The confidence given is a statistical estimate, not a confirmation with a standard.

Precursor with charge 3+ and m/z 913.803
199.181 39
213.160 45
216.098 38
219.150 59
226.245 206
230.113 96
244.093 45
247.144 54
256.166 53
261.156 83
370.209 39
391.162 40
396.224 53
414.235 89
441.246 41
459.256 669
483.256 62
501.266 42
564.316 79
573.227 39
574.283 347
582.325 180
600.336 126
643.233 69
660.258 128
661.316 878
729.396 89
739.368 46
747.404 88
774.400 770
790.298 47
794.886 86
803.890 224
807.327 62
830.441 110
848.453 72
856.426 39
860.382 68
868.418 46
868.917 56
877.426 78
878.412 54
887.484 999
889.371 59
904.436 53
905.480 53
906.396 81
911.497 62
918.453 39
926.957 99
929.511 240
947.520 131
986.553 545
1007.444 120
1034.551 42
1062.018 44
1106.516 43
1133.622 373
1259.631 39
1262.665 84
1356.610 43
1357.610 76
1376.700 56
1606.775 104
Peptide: ALAGTSVFTVSNTNNEFVLISDPTGGK - 99%
Mods: none; Share of listed intensity explained: 76%; Bonds covered: 18 of 26; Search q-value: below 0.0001; Source protein: Protein TIC 22, chloroplastic (TIC22, Q9SZB2); Species: Arabidopsis thaliana; Precursor neutral mass: 2738.387 Da; Order not fixed by the main ion series: A1-A3, G4-T5, N12-N14, P23-T24, G25-K27
Fragment ions: 261.156 (y3+), 459.256 (y5+), 574.283 (y6+), 661.316 (y7+), 774.400 (y8+), 887.484 (y9+), 986.553 (y10+), 1133.622 (y11+), 1262.665 (y12+), 1376.700 (y13+), 256.166 (b3+), 414.235 (b5+), 501.266 (b6+), 600.336 (b7+), 747.404 (b8+), 848.453 (b9+), 947.520 (b10+), 1034.551 (b11+), 1606.775 (b16+), 441.246 (y5-H2O+), 1062.018 (y20-NH3++), 396.224 (b5-H2O+), 483.256 (b6-H2O+), 582.325 (b7-H2O+), 729.396 (b8-H2O+), 830.441 (b9-H2O+), 929.511 (b10-H2O+), 213.160 (internal VL), 216.098 (internal NT), 219.150 (internal VF-CO), 230.113 (internal AGT), 244.093 (internal NE), 247.144 (internal VF), 391.162 (internal NEF)

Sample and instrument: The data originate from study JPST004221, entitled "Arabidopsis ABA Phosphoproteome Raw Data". The sample material stems from Arabidopsis thaliana. The digestion used trypsin. Instrument = Q Exactive; fragmentation = HCD.